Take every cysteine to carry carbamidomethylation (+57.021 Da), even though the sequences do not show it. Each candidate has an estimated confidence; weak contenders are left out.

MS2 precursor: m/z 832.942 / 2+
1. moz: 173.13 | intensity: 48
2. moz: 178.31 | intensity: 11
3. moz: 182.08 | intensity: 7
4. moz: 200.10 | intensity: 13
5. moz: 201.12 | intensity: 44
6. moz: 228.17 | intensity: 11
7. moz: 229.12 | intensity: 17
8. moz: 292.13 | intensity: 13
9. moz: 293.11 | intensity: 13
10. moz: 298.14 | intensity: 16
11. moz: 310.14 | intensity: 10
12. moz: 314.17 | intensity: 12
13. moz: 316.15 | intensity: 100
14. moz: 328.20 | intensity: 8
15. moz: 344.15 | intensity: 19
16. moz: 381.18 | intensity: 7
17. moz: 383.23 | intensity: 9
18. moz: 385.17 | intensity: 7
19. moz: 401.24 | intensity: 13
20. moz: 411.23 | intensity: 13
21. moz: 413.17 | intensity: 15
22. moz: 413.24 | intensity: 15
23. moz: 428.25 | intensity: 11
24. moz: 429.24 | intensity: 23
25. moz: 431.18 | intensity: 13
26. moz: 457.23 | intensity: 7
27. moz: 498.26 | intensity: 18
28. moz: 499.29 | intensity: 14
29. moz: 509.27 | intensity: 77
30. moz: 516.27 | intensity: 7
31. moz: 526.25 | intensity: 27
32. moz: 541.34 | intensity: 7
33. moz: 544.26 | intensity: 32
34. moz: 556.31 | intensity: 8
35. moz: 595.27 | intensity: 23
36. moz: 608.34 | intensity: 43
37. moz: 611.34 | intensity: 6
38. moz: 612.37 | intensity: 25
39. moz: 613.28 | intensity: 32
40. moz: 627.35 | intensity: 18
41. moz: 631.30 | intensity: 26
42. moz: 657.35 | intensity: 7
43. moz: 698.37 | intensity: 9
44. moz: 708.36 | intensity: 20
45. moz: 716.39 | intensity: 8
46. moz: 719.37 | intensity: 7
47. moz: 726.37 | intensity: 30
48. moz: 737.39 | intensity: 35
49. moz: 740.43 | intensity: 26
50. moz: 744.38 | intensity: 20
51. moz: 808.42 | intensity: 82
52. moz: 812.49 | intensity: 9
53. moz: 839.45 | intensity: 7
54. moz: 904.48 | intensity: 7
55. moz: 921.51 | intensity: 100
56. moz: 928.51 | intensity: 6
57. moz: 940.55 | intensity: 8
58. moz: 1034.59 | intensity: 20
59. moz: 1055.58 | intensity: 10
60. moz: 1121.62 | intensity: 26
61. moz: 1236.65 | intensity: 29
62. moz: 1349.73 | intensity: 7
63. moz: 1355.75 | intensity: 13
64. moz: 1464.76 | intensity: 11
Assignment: SLDLDSIIAEVKAQY
Confidence: 0.99
Molecular formula: C74H121N17O26; Calculated mass: 1663.8669 Da; Share of listed intensity explained: 81%; Backbone bonds with an ion: 13 of 14; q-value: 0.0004; Source protein: Keratin, type II cytoskeletal 1 (KRT1, P04264); Location: 344-358; Residues whose order the peaks leave open: S1-L2
Annotation: a2 at 173.13, y1 at 182.08, internal-AQ at 200.10, b2 at 201.12, internal-VK at 228.17, internal-LD at 229.12, y2-H2O at 292.13, y2-NH3 at 293.11, b3-H2O at 298.14, y2 at 310.14, internal-IAE at 314.17, b3 at 316.15, internal-KAQ at 328.20, internal-DLD at 344.15, y3 at 381.18, a4 at 401.24, b4-H2O at 411.23, internal-IAEV at 413.24, internal-AEVK at 428.25, b4 at 429.24, internal-DLDS at 431.18, internal-LDLD at 457.23, y4 at 509.27, a5 at 516.27, b5-H2O at 526.25, b5 at 544.26, y5 at 608.34, b6-H2O at 613.28, b6 at 631.30, a7 at 716.39, y6-H2O at 719.37, b7-H2O at 726.37, y6 at 737.39, b7 at 744.38, y7 at 808.42, b8-H2O at 839.45, y8-NH3 at 904.48, y8 at 921.51, b9 at 928.51, y9 at 1034.59, y10 at 1121.62, y11 at 1236.65, y12 at 1349.73, b13 at 1355.75, y13 at 1464.76

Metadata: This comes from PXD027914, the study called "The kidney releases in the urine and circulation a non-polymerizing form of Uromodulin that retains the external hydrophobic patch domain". Sample organism: Homo sapiens. The sample: method: Orbitrap Fusion Lumos, chymotrypsin digest, EThcD. Enzyme used for proteolysis: chymotrypsin. Fragmented using HCD.